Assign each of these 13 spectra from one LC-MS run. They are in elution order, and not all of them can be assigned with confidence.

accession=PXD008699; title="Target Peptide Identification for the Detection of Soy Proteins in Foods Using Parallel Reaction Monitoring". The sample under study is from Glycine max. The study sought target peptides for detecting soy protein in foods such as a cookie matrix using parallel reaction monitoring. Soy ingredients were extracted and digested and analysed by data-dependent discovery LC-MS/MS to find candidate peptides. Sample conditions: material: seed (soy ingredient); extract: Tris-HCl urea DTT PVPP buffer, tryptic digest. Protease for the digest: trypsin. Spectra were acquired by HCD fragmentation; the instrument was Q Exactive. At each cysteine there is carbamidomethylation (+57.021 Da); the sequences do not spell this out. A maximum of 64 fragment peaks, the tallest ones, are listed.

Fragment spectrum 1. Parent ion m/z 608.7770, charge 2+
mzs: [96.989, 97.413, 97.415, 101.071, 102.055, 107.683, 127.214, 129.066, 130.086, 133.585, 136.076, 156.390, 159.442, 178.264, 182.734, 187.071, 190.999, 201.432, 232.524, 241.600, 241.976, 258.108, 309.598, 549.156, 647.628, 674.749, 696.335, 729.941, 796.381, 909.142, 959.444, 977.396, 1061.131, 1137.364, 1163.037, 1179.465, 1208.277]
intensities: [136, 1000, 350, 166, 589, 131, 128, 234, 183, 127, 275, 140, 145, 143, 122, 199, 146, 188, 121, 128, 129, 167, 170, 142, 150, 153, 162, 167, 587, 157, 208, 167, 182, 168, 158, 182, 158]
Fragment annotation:
101.071	a2
102.055	immonium E
129.066	b2
130.086	y1-17
136.076	immonium Y
258.108	b3
796.381	y7
959.444	y8
Rank 1: AGEYTDYAAQK 90%
Bonds covered: 3 of 10

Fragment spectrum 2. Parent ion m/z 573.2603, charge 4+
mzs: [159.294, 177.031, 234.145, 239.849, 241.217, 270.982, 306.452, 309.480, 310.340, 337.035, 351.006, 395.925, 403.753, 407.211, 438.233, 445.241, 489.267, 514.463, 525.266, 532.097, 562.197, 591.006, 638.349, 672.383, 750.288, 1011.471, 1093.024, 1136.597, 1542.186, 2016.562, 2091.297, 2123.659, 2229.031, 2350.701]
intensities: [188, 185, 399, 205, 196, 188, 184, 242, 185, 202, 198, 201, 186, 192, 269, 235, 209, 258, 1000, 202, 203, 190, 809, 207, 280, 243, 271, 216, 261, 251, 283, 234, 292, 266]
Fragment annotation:
234.145	y2
438.233	y4
525.266	y5
638.349	y6
Rank 1: QGQHQQEEEEEGGSVLSGFSK 60%

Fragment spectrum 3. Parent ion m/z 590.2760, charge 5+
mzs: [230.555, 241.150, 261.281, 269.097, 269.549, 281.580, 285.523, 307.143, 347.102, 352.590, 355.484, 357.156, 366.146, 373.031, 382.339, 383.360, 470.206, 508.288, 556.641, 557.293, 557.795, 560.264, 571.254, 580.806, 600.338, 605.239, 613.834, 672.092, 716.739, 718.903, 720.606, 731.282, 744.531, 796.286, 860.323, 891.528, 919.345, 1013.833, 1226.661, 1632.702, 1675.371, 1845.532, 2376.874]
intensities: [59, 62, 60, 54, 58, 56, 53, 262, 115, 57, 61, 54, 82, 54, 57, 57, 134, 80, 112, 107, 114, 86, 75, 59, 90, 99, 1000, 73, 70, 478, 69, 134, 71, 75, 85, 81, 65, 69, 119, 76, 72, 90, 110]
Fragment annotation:
307.143	y2
347.102	GEC internal
366.146	y5(2+)
470.206	y3
508.288	b5
557.293	b11(2+)
557.795	b11(2+) M+1
571.254	y4
613.834	b12(2+)
718.903	b14(2+)
731.282	y5
860.323	y6
1226.661	b12
Rank 1: GVTHLKPGDHALPIFTGECGECTYCK 90%
Bonds covered: 9 of 25

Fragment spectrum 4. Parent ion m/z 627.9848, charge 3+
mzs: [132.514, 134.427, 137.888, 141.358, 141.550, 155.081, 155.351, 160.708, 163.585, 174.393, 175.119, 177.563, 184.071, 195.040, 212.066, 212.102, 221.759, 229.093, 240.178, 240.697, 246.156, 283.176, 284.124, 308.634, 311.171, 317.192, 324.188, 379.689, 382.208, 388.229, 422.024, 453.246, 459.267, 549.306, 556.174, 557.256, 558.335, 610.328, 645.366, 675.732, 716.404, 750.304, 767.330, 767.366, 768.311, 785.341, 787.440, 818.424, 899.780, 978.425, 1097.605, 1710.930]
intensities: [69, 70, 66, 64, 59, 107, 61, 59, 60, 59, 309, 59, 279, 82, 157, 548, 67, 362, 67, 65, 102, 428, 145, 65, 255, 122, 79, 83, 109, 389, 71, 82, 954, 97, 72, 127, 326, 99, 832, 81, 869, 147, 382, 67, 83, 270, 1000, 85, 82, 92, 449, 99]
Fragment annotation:
155.081	PG internal
175.119	y1
212.066	b2-17
212.102	NP internal
229.093	b2
246.156	y2
284.124	PDA internal
311.171	PGGV internal
317.192	y3
382.208	PGGVA internal
388.229	y4
453.246	PGGVAA internal
459.267	y5
549.306	y13(2+)
557.256	PDATAT internal
558.335	y6
645.366	y7
716.404	y8
767.330	b8-18
768.311	b8-17
785.341	b8
787.440	y9
818.424	y19-18(2+)
978.425	b11-18
1097.605	y13
Rank 1: NNPDATATPGGVAASVAAAAR 99%
Bonds covered: 11 of 20

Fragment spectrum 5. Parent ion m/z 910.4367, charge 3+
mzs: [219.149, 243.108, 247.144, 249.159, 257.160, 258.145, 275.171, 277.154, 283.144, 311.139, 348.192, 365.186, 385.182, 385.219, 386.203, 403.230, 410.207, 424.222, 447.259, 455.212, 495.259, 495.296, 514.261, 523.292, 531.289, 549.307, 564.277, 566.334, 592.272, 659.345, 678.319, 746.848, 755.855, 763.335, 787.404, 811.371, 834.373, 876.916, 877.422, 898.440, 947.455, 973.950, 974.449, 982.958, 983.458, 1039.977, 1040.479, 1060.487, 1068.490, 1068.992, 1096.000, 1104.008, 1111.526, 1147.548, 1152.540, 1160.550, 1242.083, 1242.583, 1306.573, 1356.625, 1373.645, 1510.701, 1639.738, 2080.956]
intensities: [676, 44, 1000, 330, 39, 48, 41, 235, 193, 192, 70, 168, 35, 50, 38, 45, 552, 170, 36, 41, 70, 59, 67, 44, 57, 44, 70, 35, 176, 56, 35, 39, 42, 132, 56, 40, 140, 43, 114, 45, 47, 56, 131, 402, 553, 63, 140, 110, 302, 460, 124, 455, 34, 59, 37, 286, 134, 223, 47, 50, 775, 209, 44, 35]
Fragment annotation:
219.149	a2
243.108	AGN internal
247.144	b2
249.159	YL-28 internal
257.160	y2-18
258.145	y2-17
275.171	y2
277.154	YL internal
283.144	FY-28 internal
311.139	FY internal
348.192	YLA internal
385.182	QQQ internal
385.219	y3-18
386.203	y3-17
403.230	y3
410.207	b3
424.222	FYL internal
455.212	PDIE internal
495.259	FYLA internal
495.296	a4
514.261	y4-17
523.292	b4
531.289	y4
592.272	PDIEH internal
659.345	y5
678.319	y11-18(2+)
746.848	y12-18(2+)
755.855	y12(2+)
787.404	y6
811.371	y13-18(2+)
876.916	y14(2+)
898.440	y7-17
973.950	y16-18(2+)
974.449	y16-17(2+)
982.958	y16(2+)
983.458	y16(2+) M+1
1039.977	y17(2+)
1040.479	y17(2+) M+1
1068.490	y18(2+)
1068.992	y18(2+) M+1
1104.008	y19(2+)
1147.548	y9
1160.550	y20(2+)
1242.083	y21(2+)
1242.583	y21(2+) M+1
1356.625	y11-17
1373.645	y11
1510.701	y12
1639.738	y13
Rank 1: VFYLAGNPDIEHPETMQQQQQQK 99%
Bonds covered: 16 of 22

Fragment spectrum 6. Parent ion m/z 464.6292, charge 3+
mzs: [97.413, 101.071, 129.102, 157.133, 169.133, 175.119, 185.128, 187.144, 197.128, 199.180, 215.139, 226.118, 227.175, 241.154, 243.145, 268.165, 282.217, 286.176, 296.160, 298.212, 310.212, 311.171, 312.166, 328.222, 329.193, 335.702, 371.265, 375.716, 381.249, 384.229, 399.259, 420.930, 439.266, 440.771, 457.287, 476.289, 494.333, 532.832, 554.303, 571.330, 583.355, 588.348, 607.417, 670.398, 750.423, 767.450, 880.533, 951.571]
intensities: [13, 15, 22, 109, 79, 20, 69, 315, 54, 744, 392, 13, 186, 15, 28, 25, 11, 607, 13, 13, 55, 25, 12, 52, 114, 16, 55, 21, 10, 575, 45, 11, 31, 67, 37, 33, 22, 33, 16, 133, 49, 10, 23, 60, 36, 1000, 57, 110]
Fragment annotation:
157.133	LA-28 internal
169.133	PV-28 internal
175.119	y1
185.128	LA internal
187.144	IT-28 internal
197.128	PV internal
199.180	a2
215.139	IT internal
227.175	b2
243.145	NK internal
268.165	TLA-18 internal
286.176	TLA internal
298.212	LAI internal
310.212	b3-18
311.171	PVN internal
312.166	y3-17
328.222	b3
329.193	y3
335.702	y6(2+)
375.716	y7-17(2+)
381.249	AIPV internal
384.229	y7(2+)
399.259	ITLA internal
439.266	PVNK internal
440.771	y8(2+)
457.287	y4
476.289	y9(2+)
494.333	b5-18
532.832	y10(2+)
554.303	y5-17
571.330	y5
583.355	y11(2+)
607.417	b6-18
670.398	y6
750.423	y7-17
767.450	y7
880.533	y8
951.571	y9
Rank 1: LITLAIPVNKPGR 99%
Bonds covered: 10 of 12

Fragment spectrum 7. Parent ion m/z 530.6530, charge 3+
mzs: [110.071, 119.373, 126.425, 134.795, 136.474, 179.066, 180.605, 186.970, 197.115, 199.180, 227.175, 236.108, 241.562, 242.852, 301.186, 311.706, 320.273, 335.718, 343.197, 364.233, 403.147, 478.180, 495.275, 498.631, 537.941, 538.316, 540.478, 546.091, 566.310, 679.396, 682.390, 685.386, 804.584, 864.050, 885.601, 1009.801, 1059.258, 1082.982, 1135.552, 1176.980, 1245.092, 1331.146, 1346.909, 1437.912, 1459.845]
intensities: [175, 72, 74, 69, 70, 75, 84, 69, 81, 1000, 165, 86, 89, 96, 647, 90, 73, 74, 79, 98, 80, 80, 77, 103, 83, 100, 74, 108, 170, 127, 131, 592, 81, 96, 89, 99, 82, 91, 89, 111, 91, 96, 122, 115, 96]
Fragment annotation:
110.071	immonium H
199.180	a2
227.175	b2
301.186	y3
343.197	y7(2+)
364.233	LHI internal
495.275	MLHI internal
682.390	y13(2+)
685.386	y7
Rank 1: LLLAMLHIPVSTPGK 60%

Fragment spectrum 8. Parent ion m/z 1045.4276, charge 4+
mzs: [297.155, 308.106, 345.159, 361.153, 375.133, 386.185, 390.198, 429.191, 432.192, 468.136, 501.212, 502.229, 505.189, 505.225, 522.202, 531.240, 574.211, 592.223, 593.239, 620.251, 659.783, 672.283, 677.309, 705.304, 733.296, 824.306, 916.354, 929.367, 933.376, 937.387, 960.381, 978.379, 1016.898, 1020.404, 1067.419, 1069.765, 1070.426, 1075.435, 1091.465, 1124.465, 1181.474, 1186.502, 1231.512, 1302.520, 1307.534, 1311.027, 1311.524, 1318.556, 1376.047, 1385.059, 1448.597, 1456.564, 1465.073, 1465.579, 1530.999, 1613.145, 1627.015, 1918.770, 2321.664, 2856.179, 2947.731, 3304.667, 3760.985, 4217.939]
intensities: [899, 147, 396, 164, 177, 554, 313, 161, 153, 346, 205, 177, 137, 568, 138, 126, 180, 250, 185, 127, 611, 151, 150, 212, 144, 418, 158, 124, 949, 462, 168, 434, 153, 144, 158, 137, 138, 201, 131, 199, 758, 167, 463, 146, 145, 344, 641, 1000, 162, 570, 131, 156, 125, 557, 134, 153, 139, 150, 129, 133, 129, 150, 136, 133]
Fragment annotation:
297.155	PAQ internal
308.106	CF internal
345.159	ICA internal
361.153	b3
375.133	CVD internal
386.185	PCK internal
390.198	y3
432.192	CALS internal
468.136	CFC internal
505.189	CICA internal
505.225	y4
522.202	FCVD internal
531.240	y9(2+)
574.211	b5-18
592.223	b5
620.251	y5
659.783	y11(2+)
672.283	PSEDDK internal
677.309	a6
705.304	b6
916.354	y8-17
933.376	y8
937.387	b8-18
1016.898	y16(2+)
1067.419	y17(2+)
1075.435	y26(3+)
1181.474	y19(2+)
1302.520	y21-17(2+)
1311.027	y21(2+)
1311.524	y21(2+) M+1
1318.556	y11
1376.047	y22-17(2+)
Rank 1: SCICALSYPAQCFCVDITDFCYEPCKPSEDDKEN 90%
Bonds covered: 14 of 33

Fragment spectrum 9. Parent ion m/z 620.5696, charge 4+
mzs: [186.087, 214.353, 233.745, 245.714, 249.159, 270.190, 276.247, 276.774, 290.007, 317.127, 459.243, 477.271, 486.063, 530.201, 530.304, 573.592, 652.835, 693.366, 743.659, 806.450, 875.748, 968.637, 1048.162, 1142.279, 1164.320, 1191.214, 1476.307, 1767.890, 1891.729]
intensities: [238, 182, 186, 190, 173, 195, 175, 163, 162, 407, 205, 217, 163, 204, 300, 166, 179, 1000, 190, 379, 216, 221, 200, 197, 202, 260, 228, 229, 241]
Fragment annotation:
186.087	b2
317.127	b3
477.271	SIIY internal
530.304	y5
693.366	y6
806.450	y7
Rank 1: NAMFVPHYTLNANSIIYALNGR 60%

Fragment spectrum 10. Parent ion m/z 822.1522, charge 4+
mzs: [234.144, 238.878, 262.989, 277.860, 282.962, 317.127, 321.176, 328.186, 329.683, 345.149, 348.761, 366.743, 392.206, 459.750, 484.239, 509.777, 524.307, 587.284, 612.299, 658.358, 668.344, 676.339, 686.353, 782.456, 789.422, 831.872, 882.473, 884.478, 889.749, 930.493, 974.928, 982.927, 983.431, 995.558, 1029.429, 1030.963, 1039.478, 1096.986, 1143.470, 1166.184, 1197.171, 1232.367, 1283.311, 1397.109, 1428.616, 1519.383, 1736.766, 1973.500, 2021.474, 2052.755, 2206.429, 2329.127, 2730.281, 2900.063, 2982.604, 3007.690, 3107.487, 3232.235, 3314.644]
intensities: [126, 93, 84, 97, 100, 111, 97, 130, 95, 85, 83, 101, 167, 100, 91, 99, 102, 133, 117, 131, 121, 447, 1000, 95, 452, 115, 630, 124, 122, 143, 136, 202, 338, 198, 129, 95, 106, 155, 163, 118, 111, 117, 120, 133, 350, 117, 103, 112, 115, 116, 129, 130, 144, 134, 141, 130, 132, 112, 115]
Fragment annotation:
234.144	y2
321.176	y3
328.186	LVD internal
484.239	y4
524.307	PVLVD internal
587.284	b5
612.299	y5
658.358	a6
668.344	b6-18
686.353	b6
882.473	b8
995.558	b9
1029.429	y8
1143.470	y9
1428.616	y11
Rank 1: TPLM(ox)QVPVLVDLNGNHLWVNCEQQYSSK 85%
Bonds covered: 11 of 27

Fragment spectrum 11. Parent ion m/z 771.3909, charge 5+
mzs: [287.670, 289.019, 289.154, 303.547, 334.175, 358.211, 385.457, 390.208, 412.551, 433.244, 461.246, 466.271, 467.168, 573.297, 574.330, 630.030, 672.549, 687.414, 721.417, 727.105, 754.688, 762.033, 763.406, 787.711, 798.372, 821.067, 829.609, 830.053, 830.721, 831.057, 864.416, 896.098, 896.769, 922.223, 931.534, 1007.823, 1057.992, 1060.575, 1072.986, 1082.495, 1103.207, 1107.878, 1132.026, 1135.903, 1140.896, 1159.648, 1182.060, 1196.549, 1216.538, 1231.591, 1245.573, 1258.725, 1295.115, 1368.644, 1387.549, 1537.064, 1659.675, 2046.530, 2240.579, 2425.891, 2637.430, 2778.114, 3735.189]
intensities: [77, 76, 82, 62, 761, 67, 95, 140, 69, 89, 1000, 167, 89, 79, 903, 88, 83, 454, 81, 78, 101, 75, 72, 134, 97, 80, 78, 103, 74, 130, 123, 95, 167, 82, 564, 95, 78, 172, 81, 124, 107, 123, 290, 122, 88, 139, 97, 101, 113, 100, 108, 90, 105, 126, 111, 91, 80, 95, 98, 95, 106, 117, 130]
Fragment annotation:
287.670	y5(2+)
334.175	b3
358.211	PFI internal
390.208	y3
433.244	b4
461.246	y4
466.271	y8(2+)
574.330	y5
687.414	y6
931.534	y8
1060.575	y9
1107.878	y28(3+)
1140.896	y29(3+)
1159.648	y10
Rank 1: AYVVVNDSCYHQLVSHWLNTHAVVEPFIIATNR 90%
Bonds covered: 10 of 32

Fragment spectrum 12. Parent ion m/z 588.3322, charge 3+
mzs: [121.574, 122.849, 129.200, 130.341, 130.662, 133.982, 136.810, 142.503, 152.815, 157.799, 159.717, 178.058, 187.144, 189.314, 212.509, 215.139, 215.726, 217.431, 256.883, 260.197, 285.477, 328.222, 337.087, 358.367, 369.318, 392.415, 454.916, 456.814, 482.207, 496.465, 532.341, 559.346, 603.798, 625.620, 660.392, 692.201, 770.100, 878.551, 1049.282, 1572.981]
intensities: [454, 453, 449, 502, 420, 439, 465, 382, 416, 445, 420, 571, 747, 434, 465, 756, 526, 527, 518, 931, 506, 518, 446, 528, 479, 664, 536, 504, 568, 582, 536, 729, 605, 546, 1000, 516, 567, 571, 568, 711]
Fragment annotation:
187.144	a2
215.139	b2
260.197	y2
328.222	b3
559.346	y5
660.392	y6
Rank 1: TLLVTEFGEITAIDIK 90%
Bonds covered: 5 of 15

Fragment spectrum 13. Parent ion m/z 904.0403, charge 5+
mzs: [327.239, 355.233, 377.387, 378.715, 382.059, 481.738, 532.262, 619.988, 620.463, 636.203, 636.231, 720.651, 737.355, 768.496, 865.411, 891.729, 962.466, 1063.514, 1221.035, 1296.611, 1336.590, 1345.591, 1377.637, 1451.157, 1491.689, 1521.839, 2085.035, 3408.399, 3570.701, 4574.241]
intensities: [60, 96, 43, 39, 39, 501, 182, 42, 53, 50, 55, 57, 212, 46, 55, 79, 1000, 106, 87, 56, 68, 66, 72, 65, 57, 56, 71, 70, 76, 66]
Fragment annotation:
327.239	a4
355.233	b4
481.738	y8(2+)
532.262	y9(2+)
737.355	y6
865.411	y7
962.466	y8
1063.514	y9
Rank 1: GALIFGDAPNNMQQFHNQDIFHDLAFTPLTVTPQGEYNVR 60%